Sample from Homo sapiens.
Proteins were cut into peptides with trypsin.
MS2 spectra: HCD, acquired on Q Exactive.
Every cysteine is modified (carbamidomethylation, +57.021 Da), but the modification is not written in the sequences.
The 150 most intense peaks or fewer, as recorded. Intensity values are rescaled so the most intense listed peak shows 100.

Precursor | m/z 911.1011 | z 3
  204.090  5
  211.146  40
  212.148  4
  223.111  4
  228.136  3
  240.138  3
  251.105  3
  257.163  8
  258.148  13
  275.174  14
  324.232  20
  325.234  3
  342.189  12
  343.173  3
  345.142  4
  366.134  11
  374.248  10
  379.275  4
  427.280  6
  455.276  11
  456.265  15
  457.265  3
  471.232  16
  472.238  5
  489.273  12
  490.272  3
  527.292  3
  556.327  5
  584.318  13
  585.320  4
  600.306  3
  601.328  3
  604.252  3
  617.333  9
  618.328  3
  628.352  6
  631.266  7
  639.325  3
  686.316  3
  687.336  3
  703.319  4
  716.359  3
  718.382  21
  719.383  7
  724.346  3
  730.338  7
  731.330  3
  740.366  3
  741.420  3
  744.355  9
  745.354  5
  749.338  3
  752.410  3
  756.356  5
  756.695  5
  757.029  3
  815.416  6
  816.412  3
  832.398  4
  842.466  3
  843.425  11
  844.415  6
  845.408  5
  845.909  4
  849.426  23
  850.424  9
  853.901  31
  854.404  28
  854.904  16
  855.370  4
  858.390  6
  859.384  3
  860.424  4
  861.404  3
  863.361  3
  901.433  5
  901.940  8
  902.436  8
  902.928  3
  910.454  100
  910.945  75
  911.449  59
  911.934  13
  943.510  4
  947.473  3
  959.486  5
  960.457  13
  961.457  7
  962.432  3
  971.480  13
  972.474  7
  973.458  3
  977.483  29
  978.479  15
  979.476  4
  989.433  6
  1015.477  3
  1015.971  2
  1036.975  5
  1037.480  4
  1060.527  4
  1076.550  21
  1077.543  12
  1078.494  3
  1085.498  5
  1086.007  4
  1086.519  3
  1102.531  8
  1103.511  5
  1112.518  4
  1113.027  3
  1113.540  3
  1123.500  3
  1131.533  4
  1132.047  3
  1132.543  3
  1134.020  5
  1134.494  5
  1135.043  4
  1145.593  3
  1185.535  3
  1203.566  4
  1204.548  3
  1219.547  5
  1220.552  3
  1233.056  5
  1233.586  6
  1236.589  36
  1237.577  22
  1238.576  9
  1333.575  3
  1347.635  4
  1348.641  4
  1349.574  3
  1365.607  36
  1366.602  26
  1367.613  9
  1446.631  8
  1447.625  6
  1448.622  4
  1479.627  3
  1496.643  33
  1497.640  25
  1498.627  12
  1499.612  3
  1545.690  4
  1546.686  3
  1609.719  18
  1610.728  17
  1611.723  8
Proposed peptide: SYDVPPPPMEPDHPFYSNISK[Carbamyl]DR 0.35
Precursor neutral mass: 2730.281 Da
Interpreted peaks: 223.111: a2, 251.105: b2, 366.134: b3, 756.356: b7, 844.415: y7-18, 845.408: y7-17, 1036.975: y17^2, 1037.480: y17^2 isotope, 1085.498: y18^2, 1086.007: y18^2 isotope, 1134.020: y19^2